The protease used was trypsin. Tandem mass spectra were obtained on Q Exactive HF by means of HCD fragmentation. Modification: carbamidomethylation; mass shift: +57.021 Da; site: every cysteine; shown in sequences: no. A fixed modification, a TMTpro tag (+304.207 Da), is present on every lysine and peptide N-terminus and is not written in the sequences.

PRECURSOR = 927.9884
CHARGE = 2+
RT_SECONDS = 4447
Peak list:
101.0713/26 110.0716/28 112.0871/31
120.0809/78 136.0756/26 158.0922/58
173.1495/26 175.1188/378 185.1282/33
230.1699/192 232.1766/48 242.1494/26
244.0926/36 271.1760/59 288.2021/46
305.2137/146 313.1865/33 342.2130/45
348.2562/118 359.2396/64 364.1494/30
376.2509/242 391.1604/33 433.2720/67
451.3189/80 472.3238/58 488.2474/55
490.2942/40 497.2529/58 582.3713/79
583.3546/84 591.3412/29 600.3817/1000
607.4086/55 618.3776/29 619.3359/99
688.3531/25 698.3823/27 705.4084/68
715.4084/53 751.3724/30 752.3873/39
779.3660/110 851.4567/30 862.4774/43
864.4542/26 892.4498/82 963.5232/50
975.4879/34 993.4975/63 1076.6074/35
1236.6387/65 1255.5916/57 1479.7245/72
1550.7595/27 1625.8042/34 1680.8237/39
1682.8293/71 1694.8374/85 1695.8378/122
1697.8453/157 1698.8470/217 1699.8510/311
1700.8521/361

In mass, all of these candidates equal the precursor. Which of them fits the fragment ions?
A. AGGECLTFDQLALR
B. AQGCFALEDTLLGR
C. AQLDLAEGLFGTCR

A, AGGECLTFDQLALR. How many b and y ions match? 19 for A, 3 for B and 3 for C.

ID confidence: near certain, 99%
Fragment assignments: 175.12 y1 +R | 288.20 y2 +L | 359.24 y3 +A | 472.32 y4 +L | 600.38 y5 +Q | 715.41 y6 +D | 862.48 y7 +F | 963.52 y8 +T | 1076.61 y9 +L | 1236.64 y10 +C | 1479.72 y13 +GGE | 376.25 b1 +A | 433.27 b2 +G | 490.29 b3 +G | 619.34 b4 +E | 779.37 b5 +C | 892.45 b6 +L | 993.50 b7 +T | 1255.59 b9 +FD | 158.09 y1-NH3 | 271.18 y2-NH3 | 342.21 y3-NH3 | 583.35 y5-NH3 | 698.38 y6-NH3 | 975.49 b7-H2O | 348.26 a1 | 591.34 a4 | 751.37 a5 | 864.45 a6 | 185.13 LA internal | 242.15 QL internal | 244.09 DQ internal | 313.19 QLA internal | 364.15 TFD internal | 391.16 FDQ internal | 101.07 imm(Q) | 112.09 imm(R-NH3) | 120.08 imm(F) | 305.21 intact tag